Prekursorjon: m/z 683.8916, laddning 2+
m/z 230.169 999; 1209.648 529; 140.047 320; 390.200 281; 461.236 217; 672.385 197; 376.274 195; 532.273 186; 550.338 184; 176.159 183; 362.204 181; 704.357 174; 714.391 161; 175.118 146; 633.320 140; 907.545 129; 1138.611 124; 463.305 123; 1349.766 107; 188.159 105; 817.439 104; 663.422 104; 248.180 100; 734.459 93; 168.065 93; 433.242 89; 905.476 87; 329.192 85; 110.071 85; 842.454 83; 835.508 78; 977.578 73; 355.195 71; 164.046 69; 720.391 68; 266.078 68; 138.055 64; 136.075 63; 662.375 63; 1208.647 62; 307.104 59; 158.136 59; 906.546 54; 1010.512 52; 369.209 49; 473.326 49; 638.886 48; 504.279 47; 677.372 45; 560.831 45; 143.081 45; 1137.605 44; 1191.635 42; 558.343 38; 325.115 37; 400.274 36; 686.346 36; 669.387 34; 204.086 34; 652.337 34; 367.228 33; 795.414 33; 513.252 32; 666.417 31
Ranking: {"[TMT6plex]-C[Carbamidomethyl]AATALSSK[TMT6plex]": 0.99}
Modified residues: a TMT 6/10/11-plex tag on the N-terminus, carbamidomethylation on C1 and a TMT 6/10/11-plex tag on K9 | Mass error: -0.4 ppm | Share of listed intensity explained: 46%
Marked peaks: 230.169 is cleaved tag, 362.204 is a1, 376.274 is y1, 390.200 is b1, 433.242 is a2, 461.236 is b2, 463.305 is y2, 504.279 is a3, 532.273 is b3, 550.338 is y3, 633.320 is b4, 663.422 is y4, 686.346 is b5-18, 704.357 is b5, 734.459 is y5, 817.439 is b6, 835.508 is y6, 906.546 is y7, 977.578 is y8

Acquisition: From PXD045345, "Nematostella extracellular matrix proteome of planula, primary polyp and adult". Organism of origin: Nematostella vectensis. Sample details: material: decellularized mesoglea (extracellular matrix). Proteins were cut into peptides with trypsin. Analysis was carried out on Q Exactive.